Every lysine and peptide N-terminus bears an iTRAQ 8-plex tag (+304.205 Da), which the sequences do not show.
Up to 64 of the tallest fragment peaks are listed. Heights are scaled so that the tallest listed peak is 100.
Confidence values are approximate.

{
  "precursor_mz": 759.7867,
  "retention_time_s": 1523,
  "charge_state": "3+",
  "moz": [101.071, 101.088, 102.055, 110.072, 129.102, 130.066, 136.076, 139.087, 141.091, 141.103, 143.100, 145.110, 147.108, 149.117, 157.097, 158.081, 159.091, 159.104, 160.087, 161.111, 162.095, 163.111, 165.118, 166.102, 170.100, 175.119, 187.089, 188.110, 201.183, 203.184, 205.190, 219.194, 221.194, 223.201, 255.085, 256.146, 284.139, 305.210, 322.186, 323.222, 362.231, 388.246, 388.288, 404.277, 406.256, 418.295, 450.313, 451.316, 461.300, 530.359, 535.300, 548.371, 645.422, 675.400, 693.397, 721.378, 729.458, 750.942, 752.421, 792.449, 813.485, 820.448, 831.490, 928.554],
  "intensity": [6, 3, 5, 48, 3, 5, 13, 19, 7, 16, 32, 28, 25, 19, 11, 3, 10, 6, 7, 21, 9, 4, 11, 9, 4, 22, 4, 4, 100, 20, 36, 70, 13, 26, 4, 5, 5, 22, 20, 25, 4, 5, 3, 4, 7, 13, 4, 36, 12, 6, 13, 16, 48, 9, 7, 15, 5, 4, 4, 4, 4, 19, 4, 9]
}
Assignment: TEWVPKPWPPK 99%
Mods: only the fixed ones | Molecular formula: C89[13C]21H169N24[15N]3O24 | Theoretical neutral mass: 2276.3449 Da | Bonds covered: 9 of 10 | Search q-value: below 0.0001 | Species: Acanthochromis polyacanthus | Order taken from the database: P5-K6
Assignments:
mz,ion
102.06,imm E
159.09,imm W
305.21,tag ion
406.26,b1
451.32,y1
530.36,y2-H2O
535.30,b2
548.37,y2
645.42,y3
675.40,b6 2+
693.40,a3
721.38,b3
729.46,y7 2+
792.45,a4
813.49,y4-H2O
820.45,b4
831.49,y4
928.55,y5

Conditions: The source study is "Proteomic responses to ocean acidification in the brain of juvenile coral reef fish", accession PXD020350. The sample originates from Acanthochromis polyacanthus. Sample conditions: material: whole brain; time: juvenile, 5 weeks old; extract: protein, tryptic peptides, SCX fractionated; mixed channels: control and elevated CO2 (short-term, long-term, inter-generational) for sensitive and tolerant parental phenotypes. Peptides were generated by digestion with trypsin. Spectra from Q Exactive HF.